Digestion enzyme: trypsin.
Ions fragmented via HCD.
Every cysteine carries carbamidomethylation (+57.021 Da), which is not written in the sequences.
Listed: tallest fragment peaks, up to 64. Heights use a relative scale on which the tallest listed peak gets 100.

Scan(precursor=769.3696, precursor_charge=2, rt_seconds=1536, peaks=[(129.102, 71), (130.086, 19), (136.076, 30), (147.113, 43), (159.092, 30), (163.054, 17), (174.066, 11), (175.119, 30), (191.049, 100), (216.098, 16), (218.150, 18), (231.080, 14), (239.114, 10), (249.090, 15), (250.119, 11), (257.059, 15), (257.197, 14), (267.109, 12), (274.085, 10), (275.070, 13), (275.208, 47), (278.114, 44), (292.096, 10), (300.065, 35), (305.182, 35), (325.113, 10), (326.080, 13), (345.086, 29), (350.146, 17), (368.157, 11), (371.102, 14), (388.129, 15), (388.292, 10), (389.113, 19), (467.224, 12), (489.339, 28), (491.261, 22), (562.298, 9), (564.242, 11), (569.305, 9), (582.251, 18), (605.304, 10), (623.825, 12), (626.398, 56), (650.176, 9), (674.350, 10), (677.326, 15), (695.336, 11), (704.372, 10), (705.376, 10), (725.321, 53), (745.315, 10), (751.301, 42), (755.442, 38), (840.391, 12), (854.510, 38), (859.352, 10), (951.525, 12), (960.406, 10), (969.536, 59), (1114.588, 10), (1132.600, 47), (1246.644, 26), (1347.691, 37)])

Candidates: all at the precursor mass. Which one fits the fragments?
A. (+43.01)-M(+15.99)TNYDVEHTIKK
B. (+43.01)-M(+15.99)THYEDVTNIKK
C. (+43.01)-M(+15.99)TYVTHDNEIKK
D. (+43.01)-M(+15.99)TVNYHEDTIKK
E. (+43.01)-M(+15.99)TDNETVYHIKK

Answer A: (+43.01)-M(+15.99)TNYDVEHTIKK.

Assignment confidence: 0.99
Assignments:
129.10 → y1-H2O
130.09 → y1-NH3
136.08 → immonium Y
147.11 → y1
163.05 → a1
191.05 → b1
216.10 → internal TN
239.11 → internal HT
250.12 → internal NY-CO
257.20 → y2-H2O
267.11 → internal EH
274.09 → b2-H2O
275.21 → y2
278.11 → internal NY
292.10 → b2
350.15 → internal EHT-H2O
368.16 → internal EHT
388.13 → b3-H2O
388.29 → y3
389.11 → b3-NH3
467.22 → internal VEHT
489.34 → y4
623.83 → y10++
626.40 → y5
674.35 → y11++
755.44 → y6
854.51 → y7
951.53 → y8-H2O
969.54 → y8
1114.59 → y9-H2O
1132.60 → y9
1246.64 → y10
1347.69 → y11